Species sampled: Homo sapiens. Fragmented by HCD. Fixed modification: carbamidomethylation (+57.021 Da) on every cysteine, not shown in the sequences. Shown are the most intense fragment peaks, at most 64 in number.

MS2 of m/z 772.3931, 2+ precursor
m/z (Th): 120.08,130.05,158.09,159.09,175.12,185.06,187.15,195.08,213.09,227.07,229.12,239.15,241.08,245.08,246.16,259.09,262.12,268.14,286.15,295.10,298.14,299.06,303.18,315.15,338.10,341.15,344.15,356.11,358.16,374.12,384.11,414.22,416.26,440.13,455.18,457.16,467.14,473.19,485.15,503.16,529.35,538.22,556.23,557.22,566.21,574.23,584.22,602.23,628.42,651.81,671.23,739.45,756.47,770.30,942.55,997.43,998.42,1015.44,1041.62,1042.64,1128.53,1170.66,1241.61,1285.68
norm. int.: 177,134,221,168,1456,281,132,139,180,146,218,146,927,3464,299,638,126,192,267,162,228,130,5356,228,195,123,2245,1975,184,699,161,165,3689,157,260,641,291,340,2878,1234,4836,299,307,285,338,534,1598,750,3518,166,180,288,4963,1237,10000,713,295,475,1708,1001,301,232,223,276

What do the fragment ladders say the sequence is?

Precursor at m/z 772.3931 and 2+, hence neutral mass 1542.772 Da.

y series, read from the C-terminus, starting from water plus a proton (19.018):
y1 175.12: +156.10 = R
y2 246.16: +71.04 = A
y3 303.18: +57.02 = G
y4 416.26: +113.08 = L/I
y5 529.35: +113.09 = L/I
y6 628.42: +99.07 = V
y7 756.47: +128.05 = Q
y8 942.55: +186.08 = W
y9 1041.62: +99.07 = V
y10 1170.66: +129.04 = E
MH+ exceeds the last y ion by 373.12, corresponding to a gap, not read here

Reading from the N-terminal end, the b series starts at a proton (1.007):
b2 259.09: +258.08 = possibly E + E
b3 374.12: +115.03 = D
b4 503.16: +129.04 = E
b5 602.23: +99.07 = V
b 1015.44: +413.21 = a gap, not read here
b 1128.53: +113.09 = L/I
b 1241.61: +113.08 = L/I
Remainder from the last b ion to MH+ minus water: 284.16 = tentatively Q + R, order unknown

These singly charged ions give only part of the sequence: {258.08}DEVWQVLLGAR. L = Leu or Ile.

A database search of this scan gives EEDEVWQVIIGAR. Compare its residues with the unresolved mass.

The gap of 258.08 is EE, calculated 258.085.
The whole peptide comes to 1542.768 Da, against 1542.772 measured.

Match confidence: 0.99
Assignments:
- y(1), 175.12
- y(2), 246.16
- y(3), 303.18
- y(4), 416.26
- y(5), 529.35
- y(6), 628.42
- y(7), 756.47
- y(8), 942.55
- y(9), 1041.62
- y(10), 1170.66
- b(2), 259.09
- b(3), 374.12
- b(4), 503.16
- b(5), 602.23
- b(8), 1015.44
- b(9), 1128.53
- b(10), 1241.61
- y(1)-NH3, 158.09
- y(3)-NH3, 286.15
- y(7)-NH3, 739.45
- b(2)-H2O, 241.08
- b(3)-H2O, 356.11
- b(4)-H2O, 485.15
- b(5)-H2O, 584.22
- b(6)-H2O, 770.30
- b(8)-H2O, 997.43
- a(5), 574.23
- ED-H2O internal, 227.07
- EV internal, 229.12
- ED internal, 245.08
- WQ internal, 315.15
- DEV internal, 344.15
- VWQ internal, 414.22
- EDEV internal, 473.19
- imm(W), 159.09